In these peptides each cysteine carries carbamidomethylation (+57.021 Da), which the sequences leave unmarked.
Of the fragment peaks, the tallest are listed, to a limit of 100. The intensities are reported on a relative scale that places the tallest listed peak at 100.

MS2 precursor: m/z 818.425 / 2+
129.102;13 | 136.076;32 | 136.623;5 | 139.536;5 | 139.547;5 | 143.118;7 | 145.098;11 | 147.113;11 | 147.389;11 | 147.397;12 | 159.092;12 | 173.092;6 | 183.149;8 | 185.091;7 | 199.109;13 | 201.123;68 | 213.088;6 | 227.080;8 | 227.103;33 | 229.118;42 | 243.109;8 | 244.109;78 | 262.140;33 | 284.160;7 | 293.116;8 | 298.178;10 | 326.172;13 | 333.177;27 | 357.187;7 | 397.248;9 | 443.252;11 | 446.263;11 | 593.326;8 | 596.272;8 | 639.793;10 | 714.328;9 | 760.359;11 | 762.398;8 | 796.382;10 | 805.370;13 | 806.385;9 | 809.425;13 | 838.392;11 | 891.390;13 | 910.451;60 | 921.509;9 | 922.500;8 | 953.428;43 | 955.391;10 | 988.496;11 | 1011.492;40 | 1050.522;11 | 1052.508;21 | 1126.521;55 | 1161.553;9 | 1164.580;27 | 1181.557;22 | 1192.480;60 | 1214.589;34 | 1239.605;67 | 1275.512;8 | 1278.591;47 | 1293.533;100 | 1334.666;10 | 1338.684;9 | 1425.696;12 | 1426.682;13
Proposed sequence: IPSVLDTPVYTMSGR, probability 99%
Intensity explained: 25%
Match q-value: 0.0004
Organism: Trichoplusia ni
Residues the ladder does not order: I1-P2, P8-V9, Y10-R15
Fragment annotation: 714.328 [y6] | 910.451 [y8] | 1011.492 [y9] | 1126.521 [y10] | 1239.605 [y11] | 1338.684 [y12] | 1425.696 [y13] | 298.178 [b3] | 397.248 [b4] | 796.382 [y7-NH3] | 183.149 [a2] | 809.425 [precursor-H2O++] | 284.160 [internal PSV] | 136.076 [immonium Y]

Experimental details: Species listed for the study: Spodoptera frugiperda and Trichoplusia ni. Peptides were produced with trypsin as the protease. The peak lists were processed by MaxQuant, which moves fragments of known charge to their 1+ m/z.